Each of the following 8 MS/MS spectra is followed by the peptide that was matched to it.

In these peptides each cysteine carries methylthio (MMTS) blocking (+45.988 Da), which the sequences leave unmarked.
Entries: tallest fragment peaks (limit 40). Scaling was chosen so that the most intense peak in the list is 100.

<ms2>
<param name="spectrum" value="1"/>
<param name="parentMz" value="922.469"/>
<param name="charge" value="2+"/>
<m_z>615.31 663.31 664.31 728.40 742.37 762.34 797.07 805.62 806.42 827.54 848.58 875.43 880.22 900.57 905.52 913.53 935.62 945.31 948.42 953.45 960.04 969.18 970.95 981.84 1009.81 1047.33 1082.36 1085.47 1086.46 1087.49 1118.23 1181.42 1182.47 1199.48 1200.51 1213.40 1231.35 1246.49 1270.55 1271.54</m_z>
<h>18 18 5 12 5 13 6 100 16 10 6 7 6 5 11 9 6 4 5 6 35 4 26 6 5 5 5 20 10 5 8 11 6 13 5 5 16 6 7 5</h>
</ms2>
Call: FSPNQANPIIVSAGWDK
Estimated confidence: 99%
Fragment annotation:
805.62 y15++
1085.47 y10
663.31 y6
1199.48 y11
762.34 y7
1181.42 b11
1086.46 y10 M+1
913.53 p-H2O++
875.43 y8
1270.55 y12
1082.36 b10
1200.51 y11 M+1
664.31 y6 M+1
742.37 b7-NH3
1271.54 y12 M+1
969.18 b9

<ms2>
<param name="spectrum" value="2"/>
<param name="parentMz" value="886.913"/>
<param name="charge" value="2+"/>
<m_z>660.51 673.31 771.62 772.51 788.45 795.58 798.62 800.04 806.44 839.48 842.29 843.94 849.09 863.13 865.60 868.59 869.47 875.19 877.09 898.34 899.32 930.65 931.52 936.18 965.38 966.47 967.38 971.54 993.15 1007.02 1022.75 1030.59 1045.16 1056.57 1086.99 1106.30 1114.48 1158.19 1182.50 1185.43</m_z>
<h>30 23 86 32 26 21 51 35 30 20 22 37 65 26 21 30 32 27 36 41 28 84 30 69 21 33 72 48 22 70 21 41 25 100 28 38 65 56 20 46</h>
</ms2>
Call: ASSEAAAAFGDGAMFIEK
Estimated confidence: 90%
Fragment annotation:
967.38 y9
1114.48 y10
1185.43 y11
1106.30 b13
806.44 b9
863.13 b10
795.58 y7

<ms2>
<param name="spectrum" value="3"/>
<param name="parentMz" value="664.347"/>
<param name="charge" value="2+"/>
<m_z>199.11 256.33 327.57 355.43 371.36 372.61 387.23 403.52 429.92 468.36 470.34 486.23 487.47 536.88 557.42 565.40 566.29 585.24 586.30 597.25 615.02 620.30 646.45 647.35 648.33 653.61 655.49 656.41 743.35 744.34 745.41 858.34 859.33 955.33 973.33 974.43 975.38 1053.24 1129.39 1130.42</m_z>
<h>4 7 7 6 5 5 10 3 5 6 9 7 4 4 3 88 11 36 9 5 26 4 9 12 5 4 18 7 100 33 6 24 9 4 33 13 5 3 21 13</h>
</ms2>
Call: VVGVDDPNEQKK
Estimated confidence: 99%
Fragment annotation:
743.35 y6
565.40 y10++
585.24 b6
973.33 y8
744.34 y6 M+1
615.02 y11++
858.34 y7
1129.39 y10
655.49 p-H2O++
1130.42 y10 M+1
974.43 y8 M+1
586.30 b6 M+1
859.33 y7 M+1
470.34 b5
646.45 y5
256.33 b3
355.43 b4
429.92 y7++
536.88 y9++
199.11 b2
955.33 y8-H2O

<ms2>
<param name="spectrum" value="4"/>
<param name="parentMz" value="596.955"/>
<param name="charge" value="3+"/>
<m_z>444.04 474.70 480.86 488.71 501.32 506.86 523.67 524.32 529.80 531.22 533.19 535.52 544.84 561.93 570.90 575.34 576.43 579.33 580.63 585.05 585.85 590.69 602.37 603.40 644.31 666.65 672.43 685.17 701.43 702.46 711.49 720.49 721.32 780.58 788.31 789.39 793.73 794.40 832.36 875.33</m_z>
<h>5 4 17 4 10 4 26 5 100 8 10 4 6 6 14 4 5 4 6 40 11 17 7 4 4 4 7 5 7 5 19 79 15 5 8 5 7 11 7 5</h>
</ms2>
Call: SDFPSDKHSSVAEQVR
Estimated confidence: 99%
Fragment annotation:
529.80 y14+++
720.49 y13++
711.49 y13-H2O++
480.86 y13+++
570.90 y10++
501.32 b9++
531.22 y4
788.31 y7
602.37 y5
701.43 y6
544.84 b10++
789.39 y7 M+1
875.33 y8
506.86 y9++

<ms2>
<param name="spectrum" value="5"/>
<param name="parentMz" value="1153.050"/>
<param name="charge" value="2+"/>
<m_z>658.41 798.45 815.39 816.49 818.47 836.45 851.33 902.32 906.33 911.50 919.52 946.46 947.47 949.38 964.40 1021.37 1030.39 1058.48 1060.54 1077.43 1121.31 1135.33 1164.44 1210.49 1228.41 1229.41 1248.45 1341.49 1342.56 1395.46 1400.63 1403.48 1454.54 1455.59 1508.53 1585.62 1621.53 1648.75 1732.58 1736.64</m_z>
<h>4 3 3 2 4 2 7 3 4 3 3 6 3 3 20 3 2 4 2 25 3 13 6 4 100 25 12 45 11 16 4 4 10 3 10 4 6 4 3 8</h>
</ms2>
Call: LAMQEFMILPTGASSFSEAM[+15.9949]K
Estimated confidence: 90%
Fragment annotation:
1228.41 y12
1341.49 y13
1077.43 b9
1229.41 y12 M+1
964.40 b8
1342.56 y13 M+1
1454.54 y14
851.33 b7
946.46 b8-H2O
1585.62 y15
1403.48 b13
1210.49 y12-H2O
947.47 b8-H2O M+1
1455.59 y14 M+1
902.32 y8
815.39 y7
1732.58 y16
1030.39 y10
1060.54 b9-NH3

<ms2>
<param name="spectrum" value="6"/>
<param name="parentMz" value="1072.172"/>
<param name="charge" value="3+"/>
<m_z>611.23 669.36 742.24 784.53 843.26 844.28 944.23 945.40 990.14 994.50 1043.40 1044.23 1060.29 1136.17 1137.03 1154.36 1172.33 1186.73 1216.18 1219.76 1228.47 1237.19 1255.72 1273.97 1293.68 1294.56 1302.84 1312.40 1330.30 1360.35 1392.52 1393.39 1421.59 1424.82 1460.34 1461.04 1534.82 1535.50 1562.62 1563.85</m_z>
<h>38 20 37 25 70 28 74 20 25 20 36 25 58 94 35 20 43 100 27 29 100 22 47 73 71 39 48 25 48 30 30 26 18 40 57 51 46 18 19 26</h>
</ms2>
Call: VIITEIDPINALQAAMEGYEVTTMDEACK
Estimated confidence: 90%
Fragment annotation:
1186.73 b22++
1136.17 b21++
944.23 y8
1273.97 y23++
1293.68 b24-H2O++
843.26 y7
1460.34 b27++
1330.30 y24++
1302.84 b24++
1534.82 b28++
1172.33 y10
1424.82 b26++
611.23 y5
742.24 y6
1043.40 y9
1392.52 y12
1360.35 b25++
844.28 y7 M+1
1216.18 y22++
1393.39 y12 M+1
1044.23 y9 M+1
784.53 b7
1237.19 b23++
945.40 y8 M+1
1154.36 y10-H2O
994.50 b9
669.36 b6

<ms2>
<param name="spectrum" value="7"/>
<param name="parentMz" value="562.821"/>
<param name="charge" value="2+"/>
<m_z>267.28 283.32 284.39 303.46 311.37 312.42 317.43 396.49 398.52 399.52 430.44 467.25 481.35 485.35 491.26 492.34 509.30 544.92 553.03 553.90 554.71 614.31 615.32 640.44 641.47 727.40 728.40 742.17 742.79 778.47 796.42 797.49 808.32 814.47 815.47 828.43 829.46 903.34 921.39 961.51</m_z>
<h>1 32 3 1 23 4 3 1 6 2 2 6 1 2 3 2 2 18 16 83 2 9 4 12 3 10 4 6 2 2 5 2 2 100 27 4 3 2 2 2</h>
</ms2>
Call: YFSSPIILGK
Estimated confidence: 99%
Fragment annotation:
814.47 y8
553.90 p-H2O++
283.32 a2
815.47 y8 M+1
311.37 b2
640.44 y6
727.40 y7
467.25 b4-H2O
796.42 y8-H2O
728.40 y7 M+1
641.47 y6 M+1
317.43 y3
921.39 b8
961.51 y9
808.32 b7

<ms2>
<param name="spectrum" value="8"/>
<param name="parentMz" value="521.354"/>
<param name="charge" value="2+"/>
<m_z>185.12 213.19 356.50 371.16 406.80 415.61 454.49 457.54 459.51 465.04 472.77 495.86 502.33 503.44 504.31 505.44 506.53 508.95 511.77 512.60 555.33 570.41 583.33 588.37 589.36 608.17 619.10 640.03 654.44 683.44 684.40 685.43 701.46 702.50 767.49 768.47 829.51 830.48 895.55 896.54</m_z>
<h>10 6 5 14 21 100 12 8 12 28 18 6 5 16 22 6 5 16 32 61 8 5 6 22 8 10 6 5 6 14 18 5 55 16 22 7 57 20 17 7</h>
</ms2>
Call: IVKIEAIKK
Estimated confidence: 99%
Fragment annotation:
415.61 y7++
512.60 p-H2O++
829.51 y7
701.46 y6
465.04 y8++
767.49 b7
588.37 y5
830.48 y7 M+1
684.40 y6-NH3
895.55 b8
702.50 y6 M+1
683.44 y6-H2O
459.51 y4
185.12 a2
555.33 a5
589.36 y5 M+1
896.54 b8 M+1
768.47 b7 M+1
583.33 b5
654.44 b6
213.19 b2
685.43 y6-NH3 M+1
570.41 y5-H2O

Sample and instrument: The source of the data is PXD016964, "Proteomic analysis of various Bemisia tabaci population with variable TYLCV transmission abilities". The biological source of the sample is Bemisia tabaci. Recorded for this sample: material: whole adult insects; medium: cotton seedlings. Digestion protease: trypsin. Analysis was carried out on LTQ Orbitrap Velos. Fragment m/z values are accurate only to about 0.5.